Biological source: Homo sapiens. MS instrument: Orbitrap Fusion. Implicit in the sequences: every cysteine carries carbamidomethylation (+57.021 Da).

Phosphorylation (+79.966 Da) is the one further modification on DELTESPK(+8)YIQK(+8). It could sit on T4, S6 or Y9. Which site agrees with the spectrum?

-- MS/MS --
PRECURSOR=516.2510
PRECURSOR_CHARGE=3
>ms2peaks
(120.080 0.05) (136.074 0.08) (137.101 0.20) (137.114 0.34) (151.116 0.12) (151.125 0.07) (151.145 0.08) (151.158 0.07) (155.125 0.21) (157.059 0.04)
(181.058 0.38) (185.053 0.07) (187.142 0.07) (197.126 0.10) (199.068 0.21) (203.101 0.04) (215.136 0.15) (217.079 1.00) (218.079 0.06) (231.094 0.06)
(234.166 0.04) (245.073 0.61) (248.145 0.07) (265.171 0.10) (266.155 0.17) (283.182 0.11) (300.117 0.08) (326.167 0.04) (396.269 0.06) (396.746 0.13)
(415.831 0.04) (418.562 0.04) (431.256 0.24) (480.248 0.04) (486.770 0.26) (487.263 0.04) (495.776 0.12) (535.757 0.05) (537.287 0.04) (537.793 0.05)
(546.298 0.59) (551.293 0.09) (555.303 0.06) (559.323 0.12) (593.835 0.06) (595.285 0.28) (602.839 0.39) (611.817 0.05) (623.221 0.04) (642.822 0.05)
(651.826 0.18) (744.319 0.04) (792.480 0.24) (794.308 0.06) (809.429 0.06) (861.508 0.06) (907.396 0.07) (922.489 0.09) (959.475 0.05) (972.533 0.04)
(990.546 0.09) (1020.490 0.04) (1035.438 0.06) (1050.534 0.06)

Modification site S6, peptide DELTES(ph)PK(+8)YIQK(+8). Modification at S6 explains y7++ at 480.248 and y7+ at 959.475; modification at T4 does not. A fit to y6++ at 396.746, y4+ at 559.323 and y6+ at 792.480 is obtained with S6 and not with Y9.

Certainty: 99%
Fragment annotation: {"imm(Y)": 136.074, "y1-H2O+": 137.114, "y1+": 155.125, "LT-CO internal": 187.142, "LT-H2O internal": 197.126, "TE-CO internal": 203.101, "LT internal": 215.136, "a2+": 217.079, "a2+ isotope": 218.079, "TE internal": 231.094, "PK(+8) internal": 234.166, "b2+": 245.073, "y2-H2O+": 265.171, "y2-NH3+": 266.155, "y2+": 283.182, "y3+": 396.269, "y6++": 396.746, "y7-H3PO4++": 431.256, "y7++": 480.248, "y8-H3PO4++": 495.776, "y8-H2O++": 535.757, "y9-H3PO4++": 546.298, "y4+": 559.323, "y9++": 595.285, "y10-H3PO4++": 602.839, "y10-H2O++": 642.822, "y10++": 651.826, "y6+": 792.480, "y7-H3PO4+": 861.508, "y7+": 959.475, "y8-H3PO4+": 990.546}